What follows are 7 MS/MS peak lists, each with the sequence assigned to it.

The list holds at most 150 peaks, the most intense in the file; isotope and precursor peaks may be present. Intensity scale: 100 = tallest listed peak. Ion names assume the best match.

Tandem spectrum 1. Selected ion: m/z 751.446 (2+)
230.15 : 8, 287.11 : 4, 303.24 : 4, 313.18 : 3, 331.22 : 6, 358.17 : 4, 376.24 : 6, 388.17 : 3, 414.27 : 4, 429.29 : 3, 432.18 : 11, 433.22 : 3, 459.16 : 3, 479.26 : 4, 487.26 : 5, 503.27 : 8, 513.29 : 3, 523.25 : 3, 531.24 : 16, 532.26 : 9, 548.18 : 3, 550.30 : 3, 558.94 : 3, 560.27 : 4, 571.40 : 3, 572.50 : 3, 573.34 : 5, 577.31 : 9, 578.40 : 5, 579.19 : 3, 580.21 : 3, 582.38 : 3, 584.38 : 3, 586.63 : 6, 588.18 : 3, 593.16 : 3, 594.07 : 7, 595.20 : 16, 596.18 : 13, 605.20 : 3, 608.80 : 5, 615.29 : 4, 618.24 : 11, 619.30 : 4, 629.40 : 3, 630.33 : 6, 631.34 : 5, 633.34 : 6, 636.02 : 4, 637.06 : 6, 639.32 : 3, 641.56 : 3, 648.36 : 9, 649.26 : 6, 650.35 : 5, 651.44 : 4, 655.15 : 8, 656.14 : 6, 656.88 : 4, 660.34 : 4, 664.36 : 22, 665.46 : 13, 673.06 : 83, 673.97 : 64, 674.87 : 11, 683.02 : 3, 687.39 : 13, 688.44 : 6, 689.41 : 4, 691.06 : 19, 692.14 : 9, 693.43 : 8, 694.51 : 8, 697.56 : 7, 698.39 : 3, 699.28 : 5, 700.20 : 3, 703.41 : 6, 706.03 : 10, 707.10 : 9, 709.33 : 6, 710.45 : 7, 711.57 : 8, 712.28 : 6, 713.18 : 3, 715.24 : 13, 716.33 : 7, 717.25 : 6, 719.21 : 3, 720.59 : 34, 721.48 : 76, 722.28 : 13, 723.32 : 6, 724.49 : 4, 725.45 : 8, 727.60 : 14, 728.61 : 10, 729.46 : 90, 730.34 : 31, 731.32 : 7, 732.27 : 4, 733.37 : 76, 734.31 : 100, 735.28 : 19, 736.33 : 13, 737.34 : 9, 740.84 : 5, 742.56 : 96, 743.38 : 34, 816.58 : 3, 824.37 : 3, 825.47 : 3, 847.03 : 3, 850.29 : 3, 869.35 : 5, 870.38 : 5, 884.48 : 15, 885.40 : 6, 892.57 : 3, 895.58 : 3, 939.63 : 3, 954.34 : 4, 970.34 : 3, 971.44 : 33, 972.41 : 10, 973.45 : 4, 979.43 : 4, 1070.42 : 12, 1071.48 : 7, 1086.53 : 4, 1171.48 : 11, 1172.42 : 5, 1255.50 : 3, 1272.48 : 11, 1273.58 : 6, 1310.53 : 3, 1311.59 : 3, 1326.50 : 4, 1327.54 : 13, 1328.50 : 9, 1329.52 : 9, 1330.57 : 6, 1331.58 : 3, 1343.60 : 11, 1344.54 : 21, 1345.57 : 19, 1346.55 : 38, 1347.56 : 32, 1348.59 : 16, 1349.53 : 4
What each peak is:
- 303.24: a_1
- 331.22: b_1
- 414.27: b_2-H2O
- 432.18: b_2
- 433.22: b_2 iso1
- 503.27: a_3
- 513.29: b_3-H2O
- 531.24: b_3
- 618.24: b_4
- 619.30: b_4 iso1
- 633.34: y_3
- 664.36: b_8^2+
- 742.56: p-H2O^2+
- 869.35: b_6
- 884.48: y_5
- 885.40: y_5 iso1
- 970.34: b_7
- 971.44: y_6
- 972.41: y_6 iso1
- 1070.42: y_7
- 1071.48: y_7 iso1
- 1171.48: y_8
- 1172.42: y_8 iso1
- 1327.54: b_8
- 1328.50: b_8 iso1
Peptide: [TMT6plex]-TTVSHNTK[TMT6plex]R - 0.99
Matched intensity: 19% | From protein: NADH-cytochrome b5 reductase 1 (CYB5R1, Q9UHQ9) | Species: Homo sapiens

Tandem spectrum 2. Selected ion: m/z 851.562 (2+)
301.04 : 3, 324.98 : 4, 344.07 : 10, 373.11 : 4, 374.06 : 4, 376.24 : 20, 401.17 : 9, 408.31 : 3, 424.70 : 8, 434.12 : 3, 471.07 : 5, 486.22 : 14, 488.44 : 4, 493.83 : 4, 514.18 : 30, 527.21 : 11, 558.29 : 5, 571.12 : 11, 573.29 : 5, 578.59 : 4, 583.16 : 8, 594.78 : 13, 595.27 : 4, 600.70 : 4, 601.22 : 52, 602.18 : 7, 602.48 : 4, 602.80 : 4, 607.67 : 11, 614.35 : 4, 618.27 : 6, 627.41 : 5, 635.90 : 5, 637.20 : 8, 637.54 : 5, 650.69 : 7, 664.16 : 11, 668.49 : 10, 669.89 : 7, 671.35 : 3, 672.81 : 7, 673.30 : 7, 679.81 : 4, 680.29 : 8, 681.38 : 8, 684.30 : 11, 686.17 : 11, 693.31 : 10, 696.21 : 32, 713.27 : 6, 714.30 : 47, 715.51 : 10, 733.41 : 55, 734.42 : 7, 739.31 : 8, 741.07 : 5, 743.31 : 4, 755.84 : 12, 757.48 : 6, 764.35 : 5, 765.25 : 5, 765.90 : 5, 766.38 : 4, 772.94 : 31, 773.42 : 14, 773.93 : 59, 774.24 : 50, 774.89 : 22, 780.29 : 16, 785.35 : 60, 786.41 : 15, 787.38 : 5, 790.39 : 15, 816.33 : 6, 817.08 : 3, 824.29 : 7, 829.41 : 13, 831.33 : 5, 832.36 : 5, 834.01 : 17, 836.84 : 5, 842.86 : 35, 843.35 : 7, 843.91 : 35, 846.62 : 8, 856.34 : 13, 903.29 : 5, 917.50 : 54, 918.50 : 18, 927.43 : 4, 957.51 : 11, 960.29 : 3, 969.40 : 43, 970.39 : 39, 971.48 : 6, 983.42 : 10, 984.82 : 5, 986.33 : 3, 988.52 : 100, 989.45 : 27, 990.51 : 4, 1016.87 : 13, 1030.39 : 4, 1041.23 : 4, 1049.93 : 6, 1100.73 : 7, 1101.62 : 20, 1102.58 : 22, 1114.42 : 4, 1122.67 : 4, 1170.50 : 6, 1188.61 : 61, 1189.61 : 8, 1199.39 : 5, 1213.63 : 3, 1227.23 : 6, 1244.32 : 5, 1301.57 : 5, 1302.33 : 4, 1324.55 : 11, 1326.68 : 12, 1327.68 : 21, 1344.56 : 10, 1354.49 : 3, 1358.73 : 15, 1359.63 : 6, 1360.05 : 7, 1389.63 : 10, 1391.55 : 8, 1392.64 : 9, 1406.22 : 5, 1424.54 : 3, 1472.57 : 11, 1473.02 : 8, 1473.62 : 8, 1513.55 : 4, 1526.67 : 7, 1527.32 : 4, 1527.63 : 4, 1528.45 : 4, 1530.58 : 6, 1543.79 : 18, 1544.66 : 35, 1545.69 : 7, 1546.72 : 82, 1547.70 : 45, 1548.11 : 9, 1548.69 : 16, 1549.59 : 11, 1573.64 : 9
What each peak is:
- 344.07: b_1
- 373.11: a_2
- 376.24: y_1
- 401.17: b_2
- 486.22: a_3
- 514.18: b_3
- 573.29: a_4
- 583.16: b_4-H2O
- 594.78: y_7^2+
- 601.22: b_4
- 602.18: b_4 iso1
- 696.21: b_5-H2O
- 714.30: b_5
- 733.41: y_2
- 734.42: y_2 iso1
- 785.35: b_6
- 786.41: b_6 iso1
- 829.41: y_3-NH3
- 842.86: p-H2O^2+
- 846.62: y_3
- 856.34: b_7
- 917.50: y_4
- 918.50: y_4 iso1
- 969.40: b_8
- 988.52: y_5
- 989.45: y_5 iso1
- 1101.62: y_6
- 1188.61: y_7
- 1189.61: y_7 iso1
- 1326.68: b_9
- 1358.73: y_9
- 1359.63: y_9 iso1
Peptide: [TMT6plex]-NGLSLAALK[TMT6plex]K[TMT6plex] - 0.99
Matched intensity: 41%

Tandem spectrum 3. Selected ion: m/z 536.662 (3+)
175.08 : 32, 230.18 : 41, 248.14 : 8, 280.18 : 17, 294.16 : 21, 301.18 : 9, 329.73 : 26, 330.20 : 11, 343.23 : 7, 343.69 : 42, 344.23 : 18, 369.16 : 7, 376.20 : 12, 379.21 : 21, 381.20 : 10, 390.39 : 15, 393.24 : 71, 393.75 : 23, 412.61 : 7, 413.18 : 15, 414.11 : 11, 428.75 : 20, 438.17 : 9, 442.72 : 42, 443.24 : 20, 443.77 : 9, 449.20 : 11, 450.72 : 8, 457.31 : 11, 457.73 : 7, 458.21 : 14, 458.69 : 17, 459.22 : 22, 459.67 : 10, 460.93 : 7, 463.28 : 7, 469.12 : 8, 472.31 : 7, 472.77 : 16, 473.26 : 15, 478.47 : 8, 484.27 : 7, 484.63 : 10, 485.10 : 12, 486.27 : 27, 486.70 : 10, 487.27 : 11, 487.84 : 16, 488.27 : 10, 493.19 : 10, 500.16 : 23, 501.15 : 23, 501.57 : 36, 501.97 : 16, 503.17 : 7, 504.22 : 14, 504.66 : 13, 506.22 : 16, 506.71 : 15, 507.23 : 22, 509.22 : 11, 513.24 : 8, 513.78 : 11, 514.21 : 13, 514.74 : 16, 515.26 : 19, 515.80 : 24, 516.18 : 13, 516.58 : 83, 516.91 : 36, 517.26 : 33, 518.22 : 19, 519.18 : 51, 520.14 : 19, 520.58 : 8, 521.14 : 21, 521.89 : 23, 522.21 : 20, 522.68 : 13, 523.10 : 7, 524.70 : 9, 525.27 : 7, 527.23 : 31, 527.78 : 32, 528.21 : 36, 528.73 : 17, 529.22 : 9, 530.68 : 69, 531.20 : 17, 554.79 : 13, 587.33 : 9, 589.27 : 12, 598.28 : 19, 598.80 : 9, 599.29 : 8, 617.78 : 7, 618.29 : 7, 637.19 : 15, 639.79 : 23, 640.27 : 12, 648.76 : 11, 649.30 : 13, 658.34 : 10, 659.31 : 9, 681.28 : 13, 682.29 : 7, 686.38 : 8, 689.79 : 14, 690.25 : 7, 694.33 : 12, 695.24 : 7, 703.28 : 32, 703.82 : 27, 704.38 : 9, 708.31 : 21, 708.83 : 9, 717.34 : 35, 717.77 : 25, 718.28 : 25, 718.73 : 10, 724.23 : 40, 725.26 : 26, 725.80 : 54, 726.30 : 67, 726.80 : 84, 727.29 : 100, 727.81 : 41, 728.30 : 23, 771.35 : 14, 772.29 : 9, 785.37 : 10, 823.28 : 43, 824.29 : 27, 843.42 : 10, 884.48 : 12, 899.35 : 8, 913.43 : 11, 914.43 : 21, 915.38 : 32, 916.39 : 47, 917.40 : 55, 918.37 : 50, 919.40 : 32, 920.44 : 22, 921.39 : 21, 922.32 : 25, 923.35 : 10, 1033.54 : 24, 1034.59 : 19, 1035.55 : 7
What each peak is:
- 175.08: y_1
- 343.69: b_2^2+
- 393.24: b_3^2+
- 413.18: y_3
- 442.72: b_4^2+
- 486.27: b_5^2+
- 500.16: y_4
- 530.68: p-H2O^3+
- 554.79: b_6^2+
- 587.33: b_1
- 598.28: b_7^2+
- 637.19: y_5
- 686.38: b_2
- 717.34: b_9^2+
- 724.23: y_6
- 785.37: b_3
- 823.28: y_7
- 824.29: y_7 iso1
- 884.48: b_4
- 922.32: y_8
- 923.35: y_8 iso1
Peptide: [TMT6plex]-K[TMT6plex]VVVSHSTHR - 0.99
Matched intensity: 19%

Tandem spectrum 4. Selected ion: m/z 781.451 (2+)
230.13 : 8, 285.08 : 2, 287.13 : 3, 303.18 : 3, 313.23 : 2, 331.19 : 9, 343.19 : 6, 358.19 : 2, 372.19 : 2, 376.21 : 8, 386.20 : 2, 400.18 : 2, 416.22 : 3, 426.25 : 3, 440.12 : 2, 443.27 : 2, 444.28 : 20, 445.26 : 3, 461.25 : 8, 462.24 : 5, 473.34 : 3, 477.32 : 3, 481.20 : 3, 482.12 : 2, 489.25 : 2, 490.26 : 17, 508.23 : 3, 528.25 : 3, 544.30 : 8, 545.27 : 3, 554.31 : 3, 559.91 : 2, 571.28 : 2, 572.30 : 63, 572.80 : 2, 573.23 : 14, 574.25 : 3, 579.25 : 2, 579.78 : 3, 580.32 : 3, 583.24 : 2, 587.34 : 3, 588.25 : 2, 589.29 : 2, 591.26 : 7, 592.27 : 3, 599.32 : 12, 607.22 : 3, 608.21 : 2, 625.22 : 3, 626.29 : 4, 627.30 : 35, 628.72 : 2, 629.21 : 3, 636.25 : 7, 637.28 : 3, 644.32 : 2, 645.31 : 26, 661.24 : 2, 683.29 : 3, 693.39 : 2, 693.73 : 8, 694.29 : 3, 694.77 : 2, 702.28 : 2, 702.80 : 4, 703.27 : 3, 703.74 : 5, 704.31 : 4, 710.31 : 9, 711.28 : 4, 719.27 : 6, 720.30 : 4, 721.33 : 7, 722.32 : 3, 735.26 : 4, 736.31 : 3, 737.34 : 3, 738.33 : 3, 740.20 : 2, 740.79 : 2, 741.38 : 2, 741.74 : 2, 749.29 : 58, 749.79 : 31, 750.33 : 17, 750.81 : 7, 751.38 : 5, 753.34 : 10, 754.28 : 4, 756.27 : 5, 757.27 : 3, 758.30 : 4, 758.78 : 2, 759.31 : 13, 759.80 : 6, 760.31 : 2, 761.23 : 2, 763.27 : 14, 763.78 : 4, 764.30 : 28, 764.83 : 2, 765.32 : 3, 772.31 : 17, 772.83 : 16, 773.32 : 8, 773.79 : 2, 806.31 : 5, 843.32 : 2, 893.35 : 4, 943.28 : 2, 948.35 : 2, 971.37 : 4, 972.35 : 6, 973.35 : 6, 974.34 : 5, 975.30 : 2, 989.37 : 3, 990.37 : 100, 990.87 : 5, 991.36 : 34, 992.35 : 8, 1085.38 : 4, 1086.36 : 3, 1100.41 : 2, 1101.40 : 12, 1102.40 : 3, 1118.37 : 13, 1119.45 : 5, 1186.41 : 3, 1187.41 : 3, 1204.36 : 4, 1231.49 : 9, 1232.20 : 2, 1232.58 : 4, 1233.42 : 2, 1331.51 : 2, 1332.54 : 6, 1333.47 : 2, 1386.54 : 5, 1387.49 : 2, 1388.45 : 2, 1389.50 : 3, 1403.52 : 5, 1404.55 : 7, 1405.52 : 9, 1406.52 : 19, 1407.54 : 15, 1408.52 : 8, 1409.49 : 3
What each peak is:
- 303.18: a_1
- 331.19: b_1
- 358.19: y_1-H2O
- 376.21: y_1
- 416.22: a_2
- 426.25: b_2-H2O
- 444.28: b_2
- 445.26: b_2 iso1
- 477.32: y_2
- 544.30: a_3
- 554.31: b_3-H2O
- 572.30: b_3
- 591.26: y_3
- 592.27: y_3 iso1
- 772.31: p-H2O^2+
- 893.35: y_6
- 990.37: y_7
- 1118.37: y_8
- 1119.45: y_8 iso1
- 1231.49: y_9
Peptide: [TMT6plex]-TLQPSSQNTK[TMT6plex] - 0.99
Matched intensity: 27% | From protein: Chromatin assembly factor 1 subunit B (CHAF1B, Q13112) | Species: Homo sapiens

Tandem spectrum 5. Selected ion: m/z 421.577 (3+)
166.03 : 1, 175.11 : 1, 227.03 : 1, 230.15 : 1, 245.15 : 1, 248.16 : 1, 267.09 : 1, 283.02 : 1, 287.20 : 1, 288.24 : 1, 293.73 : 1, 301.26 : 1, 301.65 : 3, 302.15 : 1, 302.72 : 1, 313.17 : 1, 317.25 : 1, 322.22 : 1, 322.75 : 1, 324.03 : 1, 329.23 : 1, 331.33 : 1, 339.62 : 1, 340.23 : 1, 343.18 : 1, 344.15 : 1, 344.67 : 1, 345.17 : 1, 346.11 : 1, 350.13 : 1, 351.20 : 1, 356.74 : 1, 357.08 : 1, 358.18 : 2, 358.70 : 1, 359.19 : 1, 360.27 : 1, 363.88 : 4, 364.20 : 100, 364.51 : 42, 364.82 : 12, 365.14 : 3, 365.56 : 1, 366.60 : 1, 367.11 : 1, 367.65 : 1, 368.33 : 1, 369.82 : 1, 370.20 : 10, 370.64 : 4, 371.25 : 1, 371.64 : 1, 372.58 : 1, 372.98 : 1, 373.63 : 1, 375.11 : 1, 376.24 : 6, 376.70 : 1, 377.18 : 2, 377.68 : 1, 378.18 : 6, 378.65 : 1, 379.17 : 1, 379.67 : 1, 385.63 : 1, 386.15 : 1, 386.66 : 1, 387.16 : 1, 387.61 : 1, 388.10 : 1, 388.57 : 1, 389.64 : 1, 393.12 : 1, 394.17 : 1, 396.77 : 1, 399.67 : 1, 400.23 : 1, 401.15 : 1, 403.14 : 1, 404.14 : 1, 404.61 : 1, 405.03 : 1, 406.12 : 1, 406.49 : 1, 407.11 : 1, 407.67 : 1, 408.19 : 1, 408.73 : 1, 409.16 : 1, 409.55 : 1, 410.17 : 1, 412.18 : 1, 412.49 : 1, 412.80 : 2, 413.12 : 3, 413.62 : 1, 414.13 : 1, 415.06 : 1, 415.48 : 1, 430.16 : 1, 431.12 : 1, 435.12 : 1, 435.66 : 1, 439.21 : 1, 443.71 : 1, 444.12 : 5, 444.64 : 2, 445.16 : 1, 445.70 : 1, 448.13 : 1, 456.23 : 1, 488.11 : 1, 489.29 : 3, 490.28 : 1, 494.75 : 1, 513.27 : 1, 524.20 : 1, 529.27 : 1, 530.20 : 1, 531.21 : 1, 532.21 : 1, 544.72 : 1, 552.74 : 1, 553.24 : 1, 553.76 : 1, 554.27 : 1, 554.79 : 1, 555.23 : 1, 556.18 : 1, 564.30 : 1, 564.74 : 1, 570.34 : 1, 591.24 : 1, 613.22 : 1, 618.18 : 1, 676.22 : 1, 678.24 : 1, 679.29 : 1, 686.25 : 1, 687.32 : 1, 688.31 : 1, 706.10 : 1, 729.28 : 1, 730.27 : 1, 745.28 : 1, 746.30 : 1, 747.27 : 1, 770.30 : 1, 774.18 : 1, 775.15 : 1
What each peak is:
- 364.20: y_7^3+
Peptide: [Acetyl]-MMAIRELK[TMT6plex] - 0.90
Matched intensity: 40%

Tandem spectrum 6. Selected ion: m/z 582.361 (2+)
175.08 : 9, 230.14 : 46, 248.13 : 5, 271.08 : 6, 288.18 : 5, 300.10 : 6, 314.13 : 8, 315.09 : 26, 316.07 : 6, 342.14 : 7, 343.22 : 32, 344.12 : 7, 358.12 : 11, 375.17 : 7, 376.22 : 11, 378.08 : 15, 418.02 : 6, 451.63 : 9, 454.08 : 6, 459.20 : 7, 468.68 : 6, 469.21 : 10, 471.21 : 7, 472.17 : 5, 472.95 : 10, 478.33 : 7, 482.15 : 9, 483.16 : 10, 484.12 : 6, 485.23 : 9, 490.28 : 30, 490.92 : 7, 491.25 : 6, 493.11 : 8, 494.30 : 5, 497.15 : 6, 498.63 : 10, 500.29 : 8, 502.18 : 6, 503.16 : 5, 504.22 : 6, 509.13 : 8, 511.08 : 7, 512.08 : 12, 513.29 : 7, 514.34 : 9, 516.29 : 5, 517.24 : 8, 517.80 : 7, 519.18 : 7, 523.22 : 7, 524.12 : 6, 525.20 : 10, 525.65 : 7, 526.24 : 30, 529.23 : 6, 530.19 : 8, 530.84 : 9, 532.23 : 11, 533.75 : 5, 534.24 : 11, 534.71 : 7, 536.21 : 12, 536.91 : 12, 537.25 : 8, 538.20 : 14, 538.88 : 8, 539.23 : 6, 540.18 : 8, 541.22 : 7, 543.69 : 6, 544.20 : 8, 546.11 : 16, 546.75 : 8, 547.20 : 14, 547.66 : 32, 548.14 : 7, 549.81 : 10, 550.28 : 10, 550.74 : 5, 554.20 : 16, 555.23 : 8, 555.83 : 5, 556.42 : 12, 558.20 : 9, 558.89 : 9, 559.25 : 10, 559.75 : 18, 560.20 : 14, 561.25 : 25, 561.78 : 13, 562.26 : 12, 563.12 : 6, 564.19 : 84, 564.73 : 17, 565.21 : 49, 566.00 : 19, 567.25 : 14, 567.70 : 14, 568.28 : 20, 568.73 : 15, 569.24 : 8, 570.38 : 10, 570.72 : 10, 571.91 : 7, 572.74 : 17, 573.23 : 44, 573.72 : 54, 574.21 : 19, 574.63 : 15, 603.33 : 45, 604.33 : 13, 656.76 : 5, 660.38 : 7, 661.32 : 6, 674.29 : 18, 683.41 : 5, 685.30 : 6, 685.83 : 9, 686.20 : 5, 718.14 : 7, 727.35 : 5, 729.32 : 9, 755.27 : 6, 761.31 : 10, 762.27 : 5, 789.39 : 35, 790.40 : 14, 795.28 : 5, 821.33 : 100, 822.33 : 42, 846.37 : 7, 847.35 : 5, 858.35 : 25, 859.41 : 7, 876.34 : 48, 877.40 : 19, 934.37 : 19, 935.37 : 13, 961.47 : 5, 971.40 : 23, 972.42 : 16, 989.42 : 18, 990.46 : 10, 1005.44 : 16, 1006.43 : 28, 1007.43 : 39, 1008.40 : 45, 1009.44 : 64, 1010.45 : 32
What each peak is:
- 175.08: y_1
- 271.08: y_2-NH3
- 288.18: y_2
- 315.09: a_1
- 343.22: b_1
- 358.12: y_3-NH3
- 375.17: y_3
- 490.28: b_2
- 544.20: y_4-NH3
- 561.25: y_4
- 573.23: p-H2O^2+
- 603.33: b_3
- 604.33: b_3 iso1
- 674.29: y_5
- 789.39: b_4
- 790.40: b_4 iso1
- 821.33: y_6
- 822.33: y_6 iso1
- 876.34: b_5
- 877.40: b_5 iso1
Peptide: [TMT6plex]-IFLWSLR - 0.90 / [TMT6plex]-LFLWSLR - 0.10
Mass alone cannot separate the I and L versions.
Matched intensity: 25%

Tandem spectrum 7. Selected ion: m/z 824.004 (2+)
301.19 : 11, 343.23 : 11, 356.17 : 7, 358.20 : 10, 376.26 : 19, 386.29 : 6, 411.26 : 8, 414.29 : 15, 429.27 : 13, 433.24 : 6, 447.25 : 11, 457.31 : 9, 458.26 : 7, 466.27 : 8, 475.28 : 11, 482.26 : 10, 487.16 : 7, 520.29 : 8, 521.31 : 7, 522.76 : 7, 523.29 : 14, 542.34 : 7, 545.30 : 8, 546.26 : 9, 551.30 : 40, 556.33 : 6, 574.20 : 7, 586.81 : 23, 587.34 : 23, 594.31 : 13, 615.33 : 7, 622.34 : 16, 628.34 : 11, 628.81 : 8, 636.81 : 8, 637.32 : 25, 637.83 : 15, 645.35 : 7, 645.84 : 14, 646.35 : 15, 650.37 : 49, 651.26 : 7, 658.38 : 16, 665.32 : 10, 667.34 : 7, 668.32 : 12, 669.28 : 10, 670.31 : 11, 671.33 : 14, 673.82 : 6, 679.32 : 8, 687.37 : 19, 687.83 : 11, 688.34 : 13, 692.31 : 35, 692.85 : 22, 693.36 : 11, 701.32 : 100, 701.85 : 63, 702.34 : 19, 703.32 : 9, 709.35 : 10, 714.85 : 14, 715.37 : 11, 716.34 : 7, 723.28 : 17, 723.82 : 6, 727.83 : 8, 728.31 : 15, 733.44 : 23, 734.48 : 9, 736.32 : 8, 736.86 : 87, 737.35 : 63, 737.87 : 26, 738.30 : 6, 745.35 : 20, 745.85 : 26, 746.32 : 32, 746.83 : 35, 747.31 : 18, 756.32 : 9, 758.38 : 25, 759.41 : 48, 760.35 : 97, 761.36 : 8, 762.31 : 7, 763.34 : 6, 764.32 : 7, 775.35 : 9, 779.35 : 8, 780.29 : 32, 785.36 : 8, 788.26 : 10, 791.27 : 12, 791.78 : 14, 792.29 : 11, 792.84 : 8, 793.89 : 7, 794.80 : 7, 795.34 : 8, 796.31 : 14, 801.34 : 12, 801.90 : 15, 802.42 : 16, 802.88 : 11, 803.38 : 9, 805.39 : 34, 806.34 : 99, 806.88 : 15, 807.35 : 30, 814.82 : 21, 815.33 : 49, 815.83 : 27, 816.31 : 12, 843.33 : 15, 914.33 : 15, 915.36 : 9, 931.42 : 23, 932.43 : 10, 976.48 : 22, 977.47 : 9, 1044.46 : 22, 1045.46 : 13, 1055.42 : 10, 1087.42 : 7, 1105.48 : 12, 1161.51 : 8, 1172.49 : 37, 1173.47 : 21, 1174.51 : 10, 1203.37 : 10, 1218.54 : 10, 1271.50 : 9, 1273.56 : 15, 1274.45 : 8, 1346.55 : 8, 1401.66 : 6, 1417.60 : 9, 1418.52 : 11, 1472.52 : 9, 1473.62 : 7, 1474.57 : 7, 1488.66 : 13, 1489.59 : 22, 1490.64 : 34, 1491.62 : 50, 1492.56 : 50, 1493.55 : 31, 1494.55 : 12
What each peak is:
- 301.19: b_1
- 376.26: y_1
- 411.26: b_2-H2O
- 429.27: b_2
- 542.34: b_3
- 671.33: b_4
- 673.82: y_7^2+
- 733.44: y_2
- 734.48: y_2 iso1
- 785.36: b_5
- 815.33: p-H2O^2+
- 976.48: y_4
- 977.47: y_4 iso1
- 1105.48: y_5
Peptide: [TMT6plex]-AQLENEK[TMT6plex]K[TMT6plex] - 0.90
Matched intensity: 8%

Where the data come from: Species in the dataset: Homo sapiens and Bos taurus. The study maps C-terminal cyclic imide post-translational modifications in proteins and tests whether the E3 ligase adaptor cereblon recognises them as degrons. Proteomes of tissues (red blood cells, bovine lens) and human cell lines were profiled by TMT-labelled quantitative proteomics to see how cereblon regulates these modifications globally. Proteins were digested with trypsin. The instrument was Orbitrap Fusion Lumos, and the fragmentation method was CID. Expect fragment mass errors of up to 0.5 m/z.